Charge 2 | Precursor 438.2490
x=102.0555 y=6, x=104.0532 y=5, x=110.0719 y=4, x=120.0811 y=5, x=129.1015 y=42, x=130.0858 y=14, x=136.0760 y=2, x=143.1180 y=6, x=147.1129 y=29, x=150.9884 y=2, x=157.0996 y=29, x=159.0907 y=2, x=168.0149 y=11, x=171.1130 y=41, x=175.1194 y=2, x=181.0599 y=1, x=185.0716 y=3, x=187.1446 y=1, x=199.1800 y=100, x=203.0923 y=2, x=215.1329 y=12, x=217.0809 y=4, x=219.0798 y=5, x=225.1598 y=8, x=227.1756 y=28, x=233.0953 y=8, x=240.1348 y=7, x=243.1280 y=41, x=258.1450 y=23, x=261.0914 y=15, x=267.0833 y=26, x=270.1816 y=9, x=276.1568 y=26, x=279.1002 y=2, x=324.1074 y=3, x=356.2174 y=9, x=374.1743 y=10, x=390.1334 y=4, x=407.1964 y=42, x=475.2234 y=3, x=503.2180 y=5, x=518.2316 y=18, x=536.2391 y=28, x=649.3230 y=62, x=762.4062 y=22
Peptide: LLIEMEK
ID confidence: 98%
Modified residues: none | Molecular formula: C39H70N8O12S | Monoisotopic mass: 874.4834 Da | Error: +0.1 ppm | Cleavages seen: 6 of 6 | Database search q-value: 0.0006 | Stretches of unproven order: none
What each peak is: 102.0555: immonium E, 104.0532: immonium M, 129.1015: y1-H2O+, 130.0858: y1-NH3+, 147.1129: y1+, 199.1800: a2+, 227.1756: b2+, 233.0953: internal EM-CO, 258.1450: y2-H2O+, 261.0914: internal EM, 276.1568: y2+, 356.2174: internal LIE, 374.1743: internal IEM, 390.1334: internal EME, 407.1964: y3+, 503.2180: internal IEME, 518.2316: y4-H2O+, 536.2391: y4+, 649.3230: y5+, 762.4062: y6+

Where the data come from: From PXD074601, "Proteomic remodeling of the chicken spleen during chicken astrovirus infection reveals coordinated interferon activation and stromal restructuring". This one is from Gallus gallus. The peptides result from digestion with trypsin. Spectra from Q Exactive.